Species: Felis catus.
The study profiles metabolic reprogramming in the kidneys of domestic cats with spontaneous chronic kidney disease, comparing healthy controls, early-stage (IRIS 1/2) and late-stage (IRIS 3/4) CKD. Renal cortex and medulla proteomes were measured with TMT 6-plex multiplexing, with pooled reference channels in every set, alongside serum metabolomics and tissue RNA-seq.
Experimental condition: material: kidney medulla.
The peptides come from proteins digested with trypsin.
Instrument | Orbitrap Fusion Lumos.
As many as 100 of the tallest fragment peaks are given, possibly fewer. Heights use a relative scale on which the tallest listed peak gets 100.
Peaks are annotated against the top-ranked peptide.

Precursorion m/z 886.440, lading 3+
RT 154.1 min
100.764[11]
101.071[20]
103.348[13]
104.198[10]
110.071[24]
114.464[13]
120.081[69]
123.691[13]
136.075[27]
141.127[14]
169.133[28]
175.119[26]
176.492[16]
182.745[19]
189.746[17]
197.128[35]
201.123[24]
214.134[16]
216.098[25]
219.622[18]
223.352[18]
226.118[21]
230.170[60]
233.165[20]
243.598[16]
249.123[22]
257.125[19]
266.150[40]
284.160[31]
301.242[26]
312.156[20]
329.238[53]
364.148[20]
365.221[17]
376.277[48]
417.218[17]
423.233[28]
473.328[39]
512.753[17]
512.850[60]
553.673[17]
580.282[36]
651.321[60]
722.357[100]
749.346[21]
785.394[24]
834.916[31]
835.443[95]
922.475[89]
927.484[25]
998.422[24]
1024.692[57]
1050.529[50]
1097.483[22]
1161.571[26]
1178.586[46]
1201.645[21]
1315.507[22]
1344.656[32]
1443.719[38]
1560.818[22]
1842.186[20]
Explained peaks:
101.071	imm(Q)
120.081	imm(F)
136.075	imm(Y)
175.119	y1
249.123	b2
266.150	internal PVS-H2O
284.160	internal PVS
364.148	b3
417.218	y3
580.282	y4
651.321	y5
722.357	y6
835.443	y7
922.475	y8
998.422	b8
1050.529	y9
1097.483	b9
1161.571	y10-NH3
1178.586	y10
1560.818	y14
Proposed sequence: FTDLFENMVPVSVQQSLAAYNQR
P(correct): 99%
Runners-up: none found
Calculated mass: 2656.2955 Da
Matched intensity: 44%
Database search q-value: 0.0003